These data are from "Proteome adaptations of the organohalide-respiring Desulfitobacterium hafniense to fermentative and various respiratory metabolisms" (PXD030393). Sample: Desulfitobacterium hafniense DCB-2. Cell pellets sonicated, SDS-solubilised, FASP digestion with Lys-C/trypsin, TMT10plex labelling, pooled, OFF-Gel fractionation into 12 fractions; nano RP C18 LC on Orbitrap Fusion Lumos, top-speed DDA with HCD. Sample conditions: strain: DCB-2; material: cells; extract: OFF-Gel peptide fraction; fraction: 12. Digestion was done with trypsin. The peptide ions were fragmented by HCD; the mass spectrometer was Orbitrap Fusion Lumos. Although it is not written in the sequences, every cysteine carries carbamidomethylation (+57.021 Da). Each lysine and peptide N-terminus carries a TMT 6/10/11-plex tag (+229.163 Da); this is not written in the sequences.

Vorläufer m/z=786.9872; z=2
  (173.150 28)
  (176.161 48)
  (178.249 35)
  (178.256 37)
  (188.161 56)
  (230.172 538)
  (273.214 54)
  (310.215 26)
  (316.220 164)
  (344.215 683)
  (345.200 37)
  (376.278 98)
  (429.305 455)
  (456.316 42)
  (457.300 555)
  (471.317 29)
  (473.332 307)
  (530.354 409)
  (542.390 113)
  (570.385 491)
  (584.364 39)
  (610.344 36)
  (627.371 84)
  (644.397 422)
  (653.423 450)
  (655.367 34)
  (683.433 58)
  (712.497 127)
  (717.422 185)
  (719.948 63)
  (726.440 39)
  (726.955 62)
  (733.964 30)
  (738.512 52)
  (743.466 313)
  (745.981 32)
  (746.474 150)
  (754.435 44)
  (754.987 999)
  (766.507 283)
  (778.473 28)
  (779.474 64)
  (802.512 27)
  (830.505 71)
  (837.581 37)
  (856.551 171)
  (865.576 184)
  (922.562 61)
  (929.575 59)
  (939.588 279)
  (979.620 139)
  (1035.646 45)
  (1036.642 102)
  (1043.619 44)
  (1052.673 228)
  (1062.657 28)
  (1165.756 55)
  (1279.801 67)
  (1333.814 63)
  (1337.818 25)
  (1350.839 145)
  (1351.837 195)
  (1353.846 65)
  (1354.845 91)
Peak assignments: cleaved tag 230.172 | a1+ 316.220 | b1+ 344.215 | y1+ 376.278 | a2+ 429.305 | b2+ 457.300 | y2+ 473.332 | y3+ 530.354 | a3+ 542.390 | b3+ 570.385 | y4-NH3+ 627.371 | y4+ 644.397 | b4-CH4SO+ 653.423 | b4+ 717.422 | y5-NH3+ 726.440 | y5+ 743.466 | parent-CH4SO++ 754.987 | b5-CH4SO+ 766.507 | parent-NH3++ 778.473 | a5+ 802.512 | b5+ 830.505 | y6+ 856.551 | b6-CH4SO+ 865.576 | b6+ 929.575 | y7-CH4SO+ 939.588 | b7-CH4SO+ 979.620 | b8-CH4SO+ 1036.642 | b7+ 1043.619 | y8-CH4SO+ 1052.673 | y9-CH4SO+ 1165.756
Interpretation: NILM[+15.9949]IVNGPK
Estimated probability: 0.99
Formula: C65[13C]8H127N15[15N]2O18S
Bonds covered: 9 of 9
From protein: Glucosamine-6-phosphate deaminase (Dhaf_1549, B8FP74)
Location: 203-212
Measured neutral mass: 1571.960 Da